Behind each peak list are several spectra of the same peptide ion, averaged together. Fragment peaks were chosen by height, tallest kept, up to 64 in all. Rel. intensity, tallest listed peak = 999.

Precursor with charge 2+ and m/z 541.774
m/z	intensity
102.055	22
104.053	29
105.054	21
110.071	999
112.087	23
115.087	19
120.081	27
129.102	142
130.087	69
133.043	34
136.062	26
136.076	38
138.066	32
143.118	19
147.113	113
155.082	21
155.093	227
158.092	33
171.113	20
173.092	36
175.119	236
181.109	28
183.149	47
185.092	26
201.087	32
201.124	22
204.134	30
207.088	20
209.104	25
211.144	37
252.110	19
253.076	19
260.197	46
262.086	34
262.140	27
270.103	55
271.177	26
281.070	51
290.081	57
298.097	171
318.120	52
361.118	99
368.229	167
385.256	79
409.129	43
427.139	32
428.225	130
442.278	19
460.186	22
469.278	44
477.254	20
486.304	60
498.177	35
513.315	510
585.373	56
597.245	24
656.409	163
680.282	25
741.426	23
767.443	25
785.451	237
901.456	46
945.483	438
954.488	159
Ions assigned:
ion	m/z
y1 +R	175.119
y3 +PI	385.256
y4 +T	486.304
y5 +V	585.373
y6 +A	656.409
y7 +E	785.451
y8 +C(cam)	945.483
b2 +HC(cam)	298.097
b3 +E	427.139
b4 +A	498.177
b5 +V	597.245
y1-NH3	158.092
y2-NH3	271.177
y3-NH3	368.229
y4-NH3	469.278
y7-H2O	767.443
b3-H2O	409.129
b6-H2O	680.282
a2	270.103
int AV-CO	143.118
int AV	171.113
int EA-CO	173.092
int PI-CO	183.149
int EA	201.087
int VT	201.124
int PI	211.144
int C(cam)E-CO	262.086
int C(cam)E	290.081
int C(cam)EA	361.118
int C(cam)EAV	460.186
E immonium	102.055
H immonium	110.071
R-NH3 immonium	112.087
C(cam) immonium	133.043
Leading candidate: HC(cam)EAVTPIR
Probability: 99%
Other possibilities: none
Modifications: carbamidomethylation on C2
Formula: C45H75N15O14S
Theoretical neutral mass: 1081.5339 Da
Protein match: Enoyl-[acyl-carrier-protein] reductase [NADH] FabI (fabI, P0AEK4)
Residues: 209-217
Order not shown by the fragments: P7-I8

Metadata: Sample: Escherichia coli. MS2 fragmentation method: HCD.